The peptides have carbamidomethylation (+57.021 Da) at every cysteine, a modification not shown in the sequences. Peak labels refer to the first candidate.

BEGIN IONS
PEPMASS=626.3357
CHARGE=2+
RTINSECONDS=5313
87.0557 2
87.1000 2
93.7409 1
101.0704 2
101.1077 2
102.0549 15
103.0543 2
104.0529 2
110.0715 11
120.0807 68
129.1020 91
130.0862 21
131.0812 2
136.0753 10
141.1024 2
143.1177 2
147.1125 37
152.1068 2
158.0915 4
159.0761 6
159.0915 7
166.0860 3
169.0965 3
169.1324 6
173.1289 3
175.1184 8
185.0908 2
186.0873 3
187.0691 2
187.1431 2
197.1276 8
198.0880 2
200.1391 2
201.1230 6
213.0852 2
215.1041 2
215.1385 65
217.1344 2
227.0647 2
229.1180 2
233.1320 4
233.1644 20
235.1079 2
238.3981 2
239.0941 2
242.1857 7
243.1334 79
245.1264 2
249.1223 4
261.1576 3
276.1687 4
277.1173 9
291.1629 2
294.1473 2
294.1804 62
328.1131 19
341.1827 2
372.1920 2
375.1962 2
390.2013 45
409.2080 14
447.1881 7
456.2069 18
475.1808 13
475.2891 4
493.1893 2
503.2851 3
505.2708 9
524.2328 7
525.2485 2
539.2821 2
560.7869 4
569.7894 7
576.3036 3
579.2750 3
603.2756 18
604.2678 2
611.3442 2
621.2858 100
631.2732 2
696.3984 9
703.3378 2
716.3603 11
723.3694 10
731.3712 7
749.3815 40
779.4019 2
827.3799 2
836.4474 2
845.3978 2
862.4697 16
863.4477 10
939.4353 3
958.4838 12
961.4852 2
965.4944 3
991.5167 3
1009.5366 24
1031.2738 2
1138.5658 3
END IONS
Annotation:
  147.1125 y1
  294.1804 y2
  409.2080 y3
  524.2328 y4
  621.2858 y5
  749.3815 y6
  375.1962 y6++
  862.4697 y7
  1009.5366 y8
  505.2708 y8++
  1138.5658 y9
  569.7894 y9++
  243.1334 b2
  390.2013 b3
  503.2851 b4
  958.4838 b8
  129.1020 y1-H2O
  130.0862 y1-NH3
  276.1687 y2-H2O
  603.2756 y5-H2O
  731.3712 y6-H2O
  991.5167 y8-H2O
  560.7869 y9-H2O++
  372.1920 b3-H2O
  215.1385 a2
  475.2891 a4
  185.0908 internal PD-CO
  213.0852 internal PD
  233.1644 internal FI-CO
  242.1857 internal IK
  249.1223 internal EF-CO
  261.1576 internal FI
  277.1173 internal EF
  328.1131 internal PDD
  341.1827 internal KPD
  456.2069 internal KPDD
  475.1808 internal PDDF
  101.1077 K immonium
  102.0549 E immonium
  120.0807 F immonium
Ranking:
- LEFIKPDDFK | firm, 99%
Elemental formula: C60H90N12O17
Theoretical neutral mass: 1250.6547 Da
Mass error: +1.7 ppm
Bonds covered: 9 of 9
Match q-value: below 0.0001
Measured neutral mass: 1250.657 Da
Order taken from the database: none

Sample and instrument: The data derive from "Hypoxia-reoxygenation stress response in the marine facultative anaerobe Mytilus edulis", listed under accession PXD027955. Source organism: Mytilus edulis. Experimental condition: material: digestive gland mitochondria; extract: phosphoprotein enrichment; treatment: hypoxia-reoxygenation (10 min anoxia, 15 min reoxygenation). Enzymatic digestion was performed using trypsin. The measurements were made on Q Exactive.